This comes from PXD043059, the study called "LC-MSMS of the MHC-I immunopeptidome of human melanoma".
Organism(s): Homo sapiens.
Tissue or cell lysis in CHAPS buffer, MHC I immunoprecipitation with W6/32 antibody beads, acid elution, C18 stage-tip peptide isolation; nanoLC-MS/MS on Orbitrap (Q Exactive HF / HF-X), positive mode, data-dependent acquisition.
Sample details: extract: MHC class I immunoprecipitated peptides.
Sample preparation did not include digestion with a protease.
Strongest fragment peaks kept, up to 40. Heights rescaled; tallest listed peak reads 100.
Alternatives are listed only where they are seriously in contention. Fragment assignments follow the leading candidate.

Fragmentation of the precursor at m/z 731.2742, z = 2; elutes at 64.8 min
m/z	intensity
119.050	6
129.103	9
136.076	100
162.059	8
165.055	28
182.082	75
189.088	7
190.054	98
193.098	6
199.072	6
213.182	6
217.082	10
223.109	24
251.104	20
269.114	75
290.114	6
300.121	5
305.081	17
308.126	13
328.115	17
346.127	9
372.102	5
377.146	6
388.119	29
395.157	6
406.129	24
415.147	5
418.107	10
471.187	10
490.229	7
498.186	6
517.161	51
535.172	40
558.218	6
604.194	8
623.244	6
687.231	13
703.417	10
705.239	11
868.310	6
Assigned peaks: imm(Y) = 136.076, a1 = 162.059, y1 = 182.082, int. ST = 189.088, b1 = 190.054, int. DT-H2O = 199.072, int. DT = 217.082, y2-H2O = 251.104, y2 = 269.114, int. YSG-H2O = 290.114, b2 = 305.081, int. YSG = 308.126, int. DTE-H2O = 328.115, int. DTE = 346.127, b3-H2O = 388.119, int. SGYS = 395.157, b3 = 406.129, y4-H2O = 471.187, b4-H2O = 517.161, b4 = 535.172, y5-H2O = 558.218, b5-H2O = 604.194, b6-H2O = 705.239, b7-H2O = 868.310
Possible peptides:
* [+42.0106]-M[+15.9949]DTESTYSGYSY [99%]
Mods: acetylation on the N-terminus and oxidation on M1
Chemical formula: C62H84N12O27S
Precursor mass error: +3.3 ppm
Intensity explained: 81%
Bonds covered: 6 of 11
Taxon: Homo sapiens
Precursor neutral mass: 1460.534 Da
Stretches of unproven order: S5-Y10